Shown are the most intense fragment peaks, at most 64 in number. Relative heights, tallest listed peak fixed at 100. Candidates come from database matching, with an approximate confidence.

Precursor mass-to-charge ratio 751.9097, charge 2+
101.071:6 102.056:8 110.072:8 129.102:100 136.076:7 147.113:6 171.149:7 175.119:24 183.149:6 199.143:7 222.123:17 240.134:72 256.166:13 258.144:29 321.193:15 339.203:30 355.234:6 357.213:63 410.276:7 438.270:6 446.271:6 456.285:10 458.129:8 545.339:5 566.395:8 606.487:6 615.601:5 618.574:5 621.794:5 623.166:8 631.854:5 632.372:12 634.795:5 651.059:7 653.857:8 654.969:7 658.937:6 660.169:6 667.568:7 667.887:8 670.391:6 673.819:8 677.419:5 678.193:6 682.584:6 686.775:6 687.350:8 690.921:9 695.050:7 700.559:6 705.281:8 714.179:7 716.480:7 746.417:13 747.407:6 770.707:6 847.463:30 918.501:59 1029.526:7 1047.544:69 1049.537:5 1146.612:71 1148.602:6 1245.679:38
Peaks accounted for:
ion	m/z
y1	175.119
y4	446.271
y5	545.339
y6	632.372
y7	746.417
y8	847.463
y9	918.501
y10	1047.544
y11	1146.612
y12	1245.679
b2	258.144
b3	357.213
b4	456.285
y10-18	1029.526
b2-18	240.134
b3-18	339.203
b4-18	438.270
a1	102.056
internal-VV-28	171.149
internal-VV	199.143
Best hit: EKVVEATNSVTAVR
Match confidence: 99%
Not ruled out: none close
Chemical formula: C63H111N19O23 | Theoretical neutral mass: 1501.8100 Da | Precursor error: -3.4 ppm | Share of listed intensity explained: 58% | Bond coverage: 10 of 13 | Source protein: Transcriptional regulator ATRX (ATRX, P46100) | Position in protein: 2333-2346 | Taxon: Homo sapiens

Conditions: The specimen is from Homo sapiens. Experimental condition: material: peripheral blood mononuclear cells; treatment: inflammatory stimulation; extract: nuclear proteins; method: Q Exactive LC-MS/MS. Cleaved with trypsin. Spectra were acquired by HCD fragmentation.